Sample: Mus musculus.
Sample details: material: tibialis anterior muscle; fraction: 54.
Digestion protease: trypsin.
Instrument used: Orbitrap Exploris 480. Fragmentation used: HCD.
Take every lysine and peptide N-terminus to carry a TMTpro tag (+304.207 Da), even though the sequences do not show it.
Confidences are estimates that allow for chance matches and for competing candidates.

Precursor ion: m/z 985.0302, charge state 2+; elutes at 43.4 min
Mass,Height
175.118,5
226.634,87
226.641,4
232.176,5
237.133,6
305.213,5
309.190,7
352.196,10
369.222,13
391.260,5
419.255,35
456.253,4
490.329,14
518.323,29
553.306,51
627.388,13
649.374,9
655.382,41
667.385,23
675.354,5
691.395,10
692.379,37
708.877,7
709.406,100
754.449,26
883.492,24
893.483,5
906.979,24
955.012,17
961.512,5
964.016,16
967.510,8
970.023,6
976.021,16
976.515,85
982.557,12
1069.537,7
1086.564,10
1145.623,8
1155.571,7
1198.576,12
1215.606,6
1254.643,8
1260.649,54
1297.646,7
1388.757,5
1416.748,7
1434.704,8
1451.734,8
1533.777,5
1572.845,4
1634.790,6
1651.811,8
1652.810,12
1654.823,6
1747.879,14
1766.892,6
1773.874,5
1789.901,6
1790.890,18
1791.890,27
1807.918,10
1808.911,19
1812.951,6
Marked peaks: y1 (175.118); y3 (369.222); y4 (456.253); y5 (553.306); y6 (709.406); y9 (1086.564); y10 (1215.606); y12 (1451.734); b1 (419.255); b2 (518.323); b3 (655.382); b4 (754.449); b5 (883.492); b6 (982.557); b7 (1145.623); b8 (1260.649); b9 (1416.748); b9 2+ (708.877); y3-NH3 (352.196); y6-H2O (691.395); y6-NH3 (692.379); y9-NH3 (1069.537); y10-NH3 (1198.576); y11-NH3 (1297.646); y12-NH3 (1434.704); y13-NH3 (1533.777); a1 (391.260); a2 (490.329); a3 (627.388); a9 (1388.757); p-H2O 2+ (976.021); p-NH3 2+ (976.515); internal VH (237.133); tag ion (305.213)
Possible peptides: {"NVHVEVYDRPSPPR": "firm"}
Elemental formula: C81[13C]7H138N24[15N]2O25 | Error: -2.2 ppm | Intensity explained: 64% | Bonds covered: 12 of 13 | Protein match: Titin (Ttn, A2ASS6) | Residues: 17278-17291 | Observed mass: 1968.046 Da